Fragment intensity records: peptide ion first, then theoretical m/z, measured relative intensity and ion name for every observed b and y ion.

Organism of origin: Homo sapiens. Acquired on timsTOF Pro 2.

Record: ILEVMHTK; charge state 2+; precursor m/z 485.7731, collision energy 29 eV
227.175 [96] b2
385.219 [71] y3
516.260 [37] y4
615.328 [62] y5
723.386 [26] b6
744.371 [100] y6
857.455 [58] y7

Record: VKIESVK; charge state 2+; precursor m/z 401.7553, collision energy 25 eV
228.171 [5] b2
246.181 [4] y2
333.213 [9] y3
341.255 [7] b3
462.256 [21] y4
470.297 [1] b4
557.329 [11] b5
575.340 [100] y5
656.398 [2] b6
703.435 [40] y6

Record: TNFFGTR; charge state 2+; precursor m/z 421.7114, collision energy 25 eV
216.098 [18] b2
276.167 [15] y2
333.188 [76] y3
363.166 [15] b3
480.257 [93] y4
510.235 [9] b4
627.325 [100] y5
741.368 [48] y6

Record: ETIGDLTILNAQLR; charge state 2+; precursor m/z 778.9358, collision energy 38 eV
231.098 [25] b2
288.203 [14] y2
344.182 [21] b3
401.203 [15] b4
416.262 [10] y3
487.299 [9] y4
516.230 [77] b5
601.342 [90] y5
629.314 [21] b6
714.426 [94] y6
730.362 [32] b7
827.510 [42] y7
843.446 [13] b8
928.557 [100] y8
956.530 [17] b9
1041.641 [35] y9
1070.573 [6] b10
1141.610 [18] b11
1156.668 [9] y10
1213.690 [29] y11
1326.774 [3] y12
1427.822 [3] y13

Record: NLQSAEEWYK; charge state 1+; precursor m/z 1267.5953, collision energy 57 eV
310.176 [93] y2
496.255 [41] y3
625.298 [69] y4
643.305 [93] b6
754.341 [40] y5
772.347 [49] b7
825.378 [100] y6
912.410 [19] y7
958.427 [74] b8
1121.490 [15] b9
1153.552 [74] y9

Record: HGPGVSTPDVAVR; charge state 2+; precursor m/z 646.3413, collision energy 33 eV
444.293 [57] y4
448.230 [69] b5
535.262 [43] b6
636.310 [50] b7
656.373 [29] y6
757.420 [11] y7
844.452 [60] y8
848.390 [25] b9
943.521 [20] y9
947.458 [48] b10
1000.542 [38] y10
1018.495 [22] b11
1097.595 [100] y11
1117.564 [9] b12
1154.616 [49] y12

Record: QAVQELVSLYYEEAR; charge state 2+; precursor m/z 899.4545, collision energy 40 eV
200.103 [90] b2
299.171 [72] b3
375.199 [66] y3
427.230 [18] b4
504.241 [53] y4
556.273 [39] b5
667.305 [75] y5
669.357 [100] b6
768.425 [62] b7
830.368 [56] y6
855.457 [36] b8
943.452 [87] y7
968.541 [9] b9
1030.484 [35] y8
1129.552 [82] y9
1131.604 [8] b10
1242.636 [88] y10
1371.679 [55] y11
1499.738 [38] y12
1598.806 [16] y13

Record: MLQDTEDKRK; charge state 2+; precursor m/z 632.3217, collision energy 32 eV
245.132 [65] b2
303.214 [94] y2
373.190 [65] b3
431.309 [90] y3
488.217 [59] b4
546.336 [29] y4
675.378 [42] y5
776.426 [73] y6
833.335 [26] b7
891.453 [53] y7
1019.512 [100] y8

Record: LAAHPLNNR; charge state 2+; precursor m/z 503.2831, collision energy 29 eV
256.166 [15] b3
393.224 [26] b4
403.205 [13] y3
516.289 [17] y4
603.361 [13] b6
613.342 [100] y5
717.404 [14] b7
750.401 [16] y6
821.438 [19] y7
892.475 [17] y8